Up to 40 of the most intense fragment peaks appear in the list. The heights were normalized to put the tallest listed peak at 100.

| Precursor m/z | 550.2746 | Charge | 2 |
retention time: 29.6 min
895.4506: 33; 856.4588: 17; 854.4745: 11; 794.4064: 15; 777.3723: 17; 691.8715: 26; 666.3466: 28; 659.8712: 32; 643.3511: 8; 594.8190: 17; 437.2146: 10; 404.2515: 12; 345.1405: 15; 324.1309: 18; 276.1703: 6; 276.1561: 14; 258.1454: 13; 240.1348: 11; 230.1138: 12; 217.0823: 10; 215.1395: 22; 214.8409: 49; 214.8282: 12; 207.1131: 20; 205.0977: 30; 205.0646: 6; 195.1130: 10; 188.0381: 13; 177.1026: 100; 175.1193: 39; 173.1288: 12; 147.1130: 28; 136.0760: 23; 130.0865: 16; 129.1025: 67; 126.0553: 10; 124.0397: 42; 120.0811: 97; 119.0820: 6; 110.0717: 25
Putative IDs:
1) GFTQDFKEK, 99%
Calculated mass: 1098.5346 Da; Precursor error: +0.1 ppm; Backbone bonds with an ion: 6 of 8; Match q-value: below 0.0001; Precursor neutral mass: 1098.535 Da
Ion assignments:
895.4506: 33 "y7"; 856.4588: 17 "?"; 854.4745: 11 "?"; 794.4064: 15 "y6"; 777.3723: 17 "y6-NH3"; 691.8715: 26 "?"; 666.3466: 28 "y5"; 659.8712: 32 "?"; 643.3511: 8 "?"; 594.8190: 17 "?"; 437.2146: 10 "?"; 404.2515: 12 "y3"; 345.1405: 15 "int TQD"; 324.1309: 18 "?"; 276.1703: 6 "int FK"; 276.1561: 14 "y2"; 258.1454: 13 "y2-H2O"; 240.1348: 11 "?"; 230.1138: 12 "int TQ"; 217.0823: 10 "?"; 215.1395: 22 "?"; 214.8409: 49 "?"; 214.8282: 12 "?"; 207.1131: 20 "?"; 205.0977: 30 "b2"; 205.0646: 6 "?"; 195.1130: 10 "?"; 188.0381: 13 "?"; 177.1026: 100 "a2"; 175.1193: 39 "?"; 173.1288: 12 "?"; 147.1130: 28 "y1"; 136.0760: 23 "?"; 130.0865: 16 "y1-NH3"; 129.1025: 67 "y1-H2O"; 126.0553: 10 "?"; 124.0397: 42 "?"; 120.0811: 97 "immonium F"; 119.0820: 6 "?"; 110.0717: 25 "?"

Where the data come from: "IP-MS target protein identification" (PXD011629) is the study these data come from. Recorded for this sample: material: SDS-PAGE gel band of immunoprecipitate; treatment: immunoprecipitation with monoclonal antibody; extract: antibody pull-down, in-gel digest. The protease here was trypsin. MS/MS fragmentation: HCD.